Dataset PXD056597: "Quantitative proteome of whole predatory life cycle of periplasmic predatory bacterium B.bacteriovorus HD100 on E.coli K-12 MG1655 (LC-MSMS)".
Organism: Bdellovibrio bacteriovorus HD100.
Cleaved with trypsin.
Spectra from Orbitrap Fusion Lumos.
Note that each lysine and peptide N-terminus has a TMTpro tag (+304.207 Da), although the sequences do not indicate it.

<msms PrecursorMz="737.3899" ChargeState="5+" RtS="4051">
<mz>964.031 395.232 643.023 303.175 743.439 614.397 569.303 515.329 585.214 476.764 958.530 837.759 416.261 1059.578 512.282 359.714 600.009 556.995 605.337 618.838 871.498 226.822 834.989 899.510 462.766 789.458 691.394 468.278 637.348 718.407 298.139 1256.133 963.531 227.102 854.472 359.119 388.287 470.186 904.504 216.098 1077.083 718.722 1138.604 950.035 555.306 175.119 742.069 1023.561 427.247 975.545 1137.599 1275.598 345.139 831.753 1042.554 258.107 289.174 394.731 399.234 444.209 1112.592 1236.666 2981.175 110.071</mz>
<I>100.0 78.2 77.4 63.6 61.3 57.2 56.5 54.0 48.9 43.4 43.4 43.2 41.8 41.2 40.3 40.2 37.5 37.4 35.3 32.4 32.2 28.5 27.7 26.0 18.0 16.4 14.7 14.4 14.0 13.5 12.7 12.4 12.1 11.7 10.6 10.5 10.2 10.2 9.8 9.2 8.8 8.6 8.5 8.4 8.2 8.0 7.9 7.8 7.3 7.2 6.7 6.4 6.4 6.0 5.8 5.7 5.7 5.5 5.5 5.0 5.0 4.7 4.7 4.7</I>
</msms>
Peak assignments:
175.119  y1 +R
303.175  y3 +GA
416.261  y4 +L
515.329  y5 +V
614.397  y6 +V
743.439  y7 +E
871.498  y8 +Q
958.530  y9 +S
1059.578  y10 +T
468.278  b1 +Y
605.337  b2 +H
359.714  b3++ +L
789.458  b4 +A
395.232  b4++
476.764  b5++ +Y
1023.561  b6 +A
512.282  b6++
1137.599  b7 +N
569.303  b7++
1236.666  b8 +V
618.838  b8++
834.989  b9++ +K
556.995  b9+++
899.510  b10++ +E
600.009  b10+++
964.031  b11++ +E
643.023  b11+++
1077.083  b13++ +PE
1112.592  b14++ +A
742.069  b14+++
1256.133  b17++ +GDD
837.759  b17+++
399.234  y4-NH3
854.472  y8-NH3
427.247  y8-H2O++
1042.554  y10-NH3
216.098  internal SQ
227.102  internal EP
258.107  internal QE
298.139  internal PEA
345.139  internal SQE
359.119  internal AGDD
444.209  internal SQEV
470.186  internal PEAGD
585.214  internal PEAGDD
691.394  internal KEE
110.071  imm. H
1138.604  b7 M+1
Likeliest peptide: YHLAYANVKEEPEAGDDITSQEVVLGAR (confident)
Modified residues: only the fixed ones
Monoisotopic mass: 3681.9135 Da
Matched intensity: 89%
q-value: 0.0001
Protein's organism: Bdellovibrio bacteriovorus
Order taken from the database: P12-E13, G15-D17, G26-A27